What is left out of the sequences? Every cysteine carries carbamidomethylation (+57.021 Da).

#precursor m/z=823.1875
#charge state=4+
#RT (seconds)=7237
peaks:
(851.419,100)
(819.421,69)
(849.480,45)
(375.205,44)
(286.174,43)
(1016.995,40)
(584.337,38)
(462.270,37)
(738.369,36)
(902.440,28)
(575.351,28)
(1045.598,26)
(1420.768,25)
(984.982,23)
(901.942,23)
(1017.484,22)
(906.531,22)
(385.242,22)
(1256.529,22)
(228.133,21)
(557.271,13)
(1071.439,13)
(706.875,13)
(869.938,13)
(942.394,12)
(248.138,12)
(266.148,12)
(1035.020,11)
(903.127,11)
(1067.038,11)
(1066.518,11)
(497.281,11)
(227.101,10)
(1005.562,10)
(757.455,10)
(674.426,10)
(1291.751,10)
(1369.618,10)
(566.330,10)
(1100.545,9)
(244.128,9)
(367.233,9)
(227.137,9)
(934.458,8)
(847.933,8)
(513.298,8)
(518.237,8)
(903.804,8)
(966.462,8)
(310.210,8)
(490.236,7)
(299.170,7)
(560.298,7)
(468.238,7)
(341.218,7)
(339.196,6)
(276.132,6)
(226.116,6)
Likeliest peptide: TALVQAPPAPVIVTETPEPAM(+15.99)TSGVYRPPGAR
Estimated confidence: probable
PTMs: oxidation on M21; Mass error: +1.0 ppm; Explained intensity: 67%; Bonds covered: 13 of 31; Measured neutral mass: 3288.721 Da
Marked peaks: y16^2 (851.419), y16-64^2 (819.421), b9 (849.480), b3 (286.174), y19^2 (1016.995), b6 (584.337), PPAPV internal (462.270), y14^2 (738.369), y17^2 isotope (902.440), PPAPVI internal (575.351), b11 (1045.598), y19-64^2 (984.982), y17^2 (901.942), b4 (385.242), VQ internal (228.133), y17-64^2 (869.938), APP internal (266.148), y20^2 (1066.518), y5 (497.281), PE internal (227.101), b6-18 (566.330), SGV internal (244.128), b4-18 (367.233), y18-64^2 (934.458), b5 (513.298), y18^2 (966.462), PVI internal (310.210), VQA internal (299.170), LVQ internal (341.218), PGA internal (226.116)
Another precursor seems to contribute: QFLNAESAYMDPMK (2+), giving b2 (276.132), y3 (375.205), y8 (942.394), y9 (1071.439), y11 (1256.529)

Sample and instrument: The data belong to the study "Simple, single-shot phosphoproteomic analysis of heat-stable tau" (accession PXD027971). Species in the dataset: Macaca mulatta and Rattus norvegicus. Experimental condition: material: dorsolateral prefrontal cortex; time: 15.5 years of age; age group: young; extract: heat-stable fraction, total lysate (unenriched). Cleavage enzyme: trypsin. Spectra from Q Exactive.